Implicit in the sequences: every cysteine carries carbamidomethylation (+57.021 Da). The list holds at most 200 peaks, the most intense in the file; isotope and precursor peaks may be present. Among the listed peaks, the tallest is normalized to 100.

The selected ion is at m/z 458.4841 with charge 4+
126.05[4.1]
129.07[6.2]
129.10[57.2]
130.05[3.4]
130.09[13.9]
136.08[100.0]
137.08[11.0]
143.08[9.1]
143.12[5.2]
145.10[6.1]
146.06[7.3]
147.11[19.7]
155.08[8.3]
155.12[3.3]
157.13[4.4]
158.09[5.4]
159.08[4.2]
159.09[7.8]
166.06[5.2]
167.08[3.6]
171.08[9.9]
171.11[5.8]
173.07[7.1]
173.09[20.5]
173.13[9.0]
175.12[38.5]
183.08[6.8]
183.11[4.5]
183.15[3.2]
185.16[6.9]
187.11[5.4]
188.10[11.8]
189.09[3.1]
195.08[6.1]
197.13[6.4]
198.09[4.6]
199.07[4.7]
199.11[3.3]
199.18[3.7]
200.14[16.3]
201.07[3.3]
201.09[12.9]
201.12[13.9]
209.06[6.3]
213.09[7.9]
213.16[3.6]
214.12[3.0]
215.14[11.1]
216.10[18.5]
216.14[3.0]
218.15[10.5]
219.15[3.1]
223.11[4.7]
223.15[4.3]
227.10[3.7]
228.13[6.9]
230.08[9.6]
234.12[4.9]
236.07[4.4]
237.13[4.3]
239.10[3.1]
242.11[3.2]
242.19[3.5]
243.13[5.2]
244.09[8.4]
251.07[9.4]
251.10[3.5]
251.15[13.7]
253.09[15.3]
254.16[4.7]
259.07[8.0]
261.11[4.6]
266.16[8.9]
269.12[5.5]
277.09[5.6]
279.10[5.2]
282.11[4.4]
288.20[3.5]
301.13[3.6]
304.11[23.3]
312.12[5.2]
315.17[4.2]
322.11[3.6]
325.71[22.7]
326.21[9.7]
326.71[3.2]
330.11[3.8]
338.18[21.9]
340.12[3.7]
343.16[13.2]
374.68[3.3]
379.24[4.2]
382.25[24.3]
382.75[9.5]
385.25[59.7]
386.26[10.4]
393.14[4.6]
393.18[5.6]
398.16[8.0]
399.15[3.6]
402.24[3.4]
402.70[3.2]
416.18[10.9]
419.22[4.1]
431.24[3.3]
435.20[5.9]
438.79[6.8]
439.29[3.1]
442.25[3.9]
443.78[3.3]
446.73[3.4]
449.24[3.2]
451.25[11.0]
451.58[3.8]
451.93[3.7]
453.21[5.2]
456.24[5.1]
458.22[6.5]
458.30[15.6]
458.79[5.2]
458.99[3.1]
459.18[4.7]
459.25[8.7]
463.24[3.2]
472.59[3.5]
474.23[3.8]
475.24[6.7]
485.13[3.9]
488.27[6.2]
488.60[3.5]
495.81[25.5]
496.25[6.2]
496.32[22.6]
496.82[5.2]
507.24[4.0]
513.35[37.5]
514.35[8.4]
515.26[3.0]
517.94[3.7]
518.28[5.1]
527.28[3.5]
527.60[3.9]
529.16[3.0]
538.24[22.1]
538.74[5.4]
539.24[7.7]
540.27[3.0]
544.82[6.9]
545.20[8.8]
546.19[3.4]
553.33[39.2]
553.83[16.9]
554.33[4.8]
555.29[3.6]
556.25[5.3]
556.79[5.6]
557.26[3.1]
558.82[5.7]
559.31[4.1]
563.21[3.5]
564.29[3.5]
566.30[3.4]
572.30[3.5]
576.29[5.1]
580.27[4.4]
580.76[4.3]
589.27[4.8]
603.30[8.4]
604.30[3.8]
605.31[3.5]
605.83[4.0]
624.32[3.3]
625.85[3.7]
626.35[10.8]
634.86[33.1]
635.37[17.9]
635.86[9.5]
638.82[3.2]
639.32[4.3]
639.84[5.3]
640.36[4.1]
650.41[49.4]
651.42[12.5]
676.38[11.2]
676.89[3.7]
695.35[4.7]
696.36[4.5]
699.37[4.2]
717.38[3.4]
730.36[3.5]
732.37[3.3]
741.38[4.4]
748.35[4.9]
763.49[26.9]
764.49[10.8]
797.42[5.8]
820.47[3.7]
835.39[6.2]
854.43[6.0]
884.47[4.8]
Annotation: 175.12 [y(1)+ +R] | 288.20 [y(2)+ +L] | 385.25 [y(3)+ +P] | 513.35 [y(4)+ +K] | 650.41 [y(5)+ +H] | 325.71 [y(5)++] | 763.49 [y(6)+ +L] | 382.25 [y(6)++] | 438.79 [y(7)++ +I] | 495.81 [y(8)++ +N] | 553.33 [y(9)++ +D] | 634.86 [y(10)++ +Y] | 472.59 [y(11)+++ +M[Oxidation]] | 216.10 [b(2)+ +NT] | 416.18 [b(4)+ +AE] | 563.21 [b(5)+ +M[Oxidation]] | 158.09 [y(1)-NH3+] | 625.85 [y(10)-H2O++] | 626.35 [y(10)-NH3++] | 699.37 [y(11)-H2O++] | 198.09 [b(2)-H2O+] | 199.07 [b(2)-NH3+] | 269.12 [b(3)-H2O+] | 398.16 [b(4)-H2O+] | 399.15 [b(4)-NH3+] | 545.20 [b(5)-H2O+] | 546.19 [b(5)-NH3+] | 188.10 [a(2)+] | 145.10 [int TA-CO] | 155.08 [int TA-H2O] | 173.09 [int TA] | 183.08 [int AE-H2O] | 200.14 [int NI-CO] | 201.09 [int AE] | 223.15 [int LH-CO] | 228.13 [int NI] | 230.08 [int DN] | 251.15 [int LH] | 259.07 [int EM[Oxidation]-H2O] | 266.16 [int HK] | 277.09 [int EM[Oxidation]] | 279.10 [int YD] | 343.16 [int DNI] | 379.24 [int LHK] | 456.24 [int DNIL] | 136.08 [Imm-Y] | 137.08 [Imm-Y iso1] | 326.21 [y(5)++ iso1] | 326.71 [y(5)++ iso2] | 382.75 [y(6)++ iso1] | 386.26 [y(3)+ iso1] | 439.29 [y(7)++ iso1] | 496.32 [y(8)++ iso1] | 496.82 [y(8)++ iso2] | 514.35 [y(4)+ iso1] | 553.83 [y(9)++ iso1] | 554.33 [y(9)++ iso2] | 764.49 [y(6)+ iso1]
Rank 1: NTAEM[Oxidation]YDNILHKPLR [high]
Mods: oxidation on M5
Precursor mass error: -1.2 ppm
Explained intensity: 49%
Cleavages seen: 12 of 14
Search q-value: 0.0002
From protein: Uncharacterized protein (PMEA_00004075, A0AAU9WED0)

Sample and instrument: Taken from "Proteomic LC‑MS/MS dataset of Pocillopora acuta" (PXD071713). Sample species: Pocillopora acuta. Sample details: material: whole larvae (pool of 10); time: stage 4 settler. Protease used: trypsin. The measurements used Q Exactive HF as the mass spectrometer and HCD for fragmentation.